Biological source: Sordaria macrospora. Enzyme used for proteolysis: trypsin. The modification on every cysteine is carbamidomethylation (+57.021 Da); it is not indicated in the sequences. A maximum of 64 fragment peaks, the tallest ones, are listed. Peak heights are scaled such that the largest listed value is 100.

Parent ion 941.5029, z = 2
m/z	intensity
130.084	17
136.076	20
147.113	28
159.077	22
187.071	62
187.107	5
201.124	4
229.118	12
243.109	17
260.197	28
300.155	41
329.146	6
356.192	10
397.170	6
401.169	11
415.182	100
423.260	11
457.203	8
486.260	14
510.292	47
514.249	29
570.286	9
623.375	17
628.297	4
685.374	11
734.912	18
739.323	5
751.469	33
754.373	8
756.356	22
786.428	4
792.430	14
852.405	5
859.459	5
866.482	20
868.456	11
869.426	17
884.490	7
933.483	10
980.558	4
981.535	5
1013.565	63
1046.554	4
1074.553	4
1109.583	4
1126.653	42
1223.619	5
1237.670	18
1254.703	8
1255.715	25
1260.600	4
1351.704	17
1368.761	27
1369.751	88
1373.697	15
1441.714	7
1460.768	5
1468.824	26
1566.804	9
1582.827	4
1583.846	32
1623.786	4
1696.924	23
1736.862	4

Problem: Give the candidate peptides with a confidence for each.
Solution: DALDVNQIFDKISYLK
Posterior probability: 0.99

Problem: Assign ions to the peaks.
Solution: {"130.084": "y1-NH3", "136.076": "immonium Y", "147.113": "y1", "159.077": "a2", "187.071": "b2", "201.124": "int(IS)", "229.118": "int(LD)", "243.109": "int(NQ)", "260.197": "y2", "300.155": "b3", "329.146": "int(DVN)", "356.192": "int(NQI)", "397.170": "b4-H2O", "415.182": "b4", "423.260": "y3", "457.203": "int(DVNQ)", "510.292": "y4", "514.249": "b5", "623.375": "y5", "628.297": "b6", "739.323": "b7-NH3", "751.469": "y6", "756.356": "b7", "852.405": "b8-NH3", "868.456": "b15 2+", "869.426": "b8", "1013.565": "y8", "1126.653": "y9", "1237.670": "y10-NH3", "1254.703": "y10", "1368.761": "y11", "1441.714": "b13-H2O", "1582.827": "y13"}

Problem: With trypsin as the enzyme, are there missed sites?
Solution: 1 (after K11).

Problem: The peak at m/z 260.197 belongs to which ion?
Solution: The peak at m/z 260.197 is the ion y2, which here means the last 2 residues (LK), charge 1+.

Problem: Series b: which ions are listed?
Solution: b2, b3, b4, b5, b6, b7, b8 and b15.

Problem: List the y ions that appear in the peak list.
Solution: y1, y2, y3, y4, y5, y6, y8, y9, y10, y11 and y13.